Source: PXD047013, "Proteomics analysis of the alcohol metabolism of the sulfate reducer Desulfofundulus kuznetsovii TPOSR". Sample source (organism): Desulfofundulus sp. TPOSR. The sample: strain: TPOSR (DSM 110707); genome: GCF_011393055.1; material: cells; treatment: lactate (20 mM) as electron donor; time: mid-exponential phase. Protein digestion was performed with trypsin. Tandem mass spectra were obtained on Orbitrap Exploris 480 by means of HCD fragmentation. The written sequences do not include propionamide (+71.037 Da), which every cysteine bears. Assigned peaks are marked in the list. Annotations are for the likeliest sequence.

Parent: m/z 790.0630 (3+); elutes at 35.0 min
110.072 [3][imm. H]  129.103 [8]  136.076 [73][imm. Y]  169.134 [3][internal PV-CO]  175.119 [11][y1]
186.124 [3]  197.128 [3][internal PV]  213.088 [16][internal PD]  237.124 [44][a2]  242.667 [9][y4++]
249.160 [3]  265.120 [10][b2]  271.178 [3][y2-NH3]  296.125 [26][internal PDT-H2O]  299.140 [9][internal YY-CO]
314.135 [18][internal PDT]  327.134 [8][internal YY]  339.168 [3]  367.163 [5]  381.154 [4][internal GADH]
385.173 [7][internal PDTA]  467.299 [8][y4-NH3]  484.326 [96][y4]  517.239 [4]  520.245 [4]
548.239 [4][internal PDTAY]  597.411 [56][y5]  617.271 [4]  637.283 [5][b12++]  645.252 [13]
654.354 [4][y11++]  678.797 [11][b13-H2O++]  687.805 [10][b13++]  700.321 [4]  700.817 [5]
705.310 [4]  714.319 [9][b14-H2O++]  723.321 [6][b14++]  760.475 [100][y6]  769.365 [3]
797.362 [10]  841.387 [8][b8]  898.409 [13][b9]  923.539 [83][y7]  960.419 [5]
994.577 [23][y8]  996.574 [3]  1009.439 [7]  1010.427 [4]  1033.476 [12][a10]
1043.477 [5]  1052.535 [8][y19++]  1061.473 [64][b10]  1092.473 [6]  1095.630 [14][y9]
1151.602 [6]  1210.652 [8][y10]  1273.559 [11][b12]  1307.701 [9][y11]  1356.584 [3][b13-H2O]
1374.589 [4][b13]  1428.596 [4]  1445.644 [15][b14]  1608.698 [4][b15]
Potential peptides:
- TYGADHPVGYPDTAYYLPVIR	near certain, 99%
Modified residues: none; Error: +5.7 ppm; Share of listed intensity explained: 88%; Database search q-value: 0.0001; Measured neutral mass: 2367.167 Da